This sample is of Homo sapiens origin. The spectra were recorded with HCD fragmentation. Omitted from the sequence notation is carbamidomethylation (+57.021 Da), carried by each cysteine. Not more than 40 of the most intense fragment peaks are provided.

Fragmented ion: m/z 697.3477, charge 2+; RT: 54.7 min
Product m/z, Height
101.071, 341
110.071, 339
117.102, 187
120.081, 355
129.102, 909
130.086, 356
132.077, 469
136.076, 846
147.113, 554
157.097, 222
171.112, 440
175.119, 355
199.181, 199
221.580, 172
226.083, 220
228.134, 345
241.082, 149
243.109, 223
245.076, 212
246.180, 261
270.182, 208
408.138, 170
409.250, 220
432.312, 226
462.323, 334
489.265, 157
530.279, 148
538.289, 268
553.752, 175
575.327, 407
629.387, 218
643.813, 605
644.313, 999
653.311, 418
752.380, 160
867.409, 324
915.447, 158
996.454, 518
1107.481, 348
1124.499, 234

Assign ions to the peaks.
101.071  Imm-Q
129.102  y1-H2O
130.086  y1-NH3
136.076  Imm-Y
147.113  y1
171.112  b2
246.180  y2
270.182  b3
408.138  internal DEY
409.250  y3
538.289  y4
553.752  y9-H2O++
653.311  y5
752.380  y6
867.409  y7
996.454  y8
1107.481  y9-NH3
1124.499  y9

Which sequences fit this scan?
LGVQEDVDEYVK
Est. probability: 0.99
Also possible: nothing close

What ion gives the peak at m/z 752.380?
The ion y6 gives the peak at m/z 752.380; it corresponds to the last 6 residues (VDEYVK), charge 1+.

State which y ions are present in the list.
y1, y2, y3, y4, y5, y6, y7, y8 and y9.

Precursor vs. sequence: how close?
The mass error is +2.6 ppm, as the calculated m/z is 697.3459.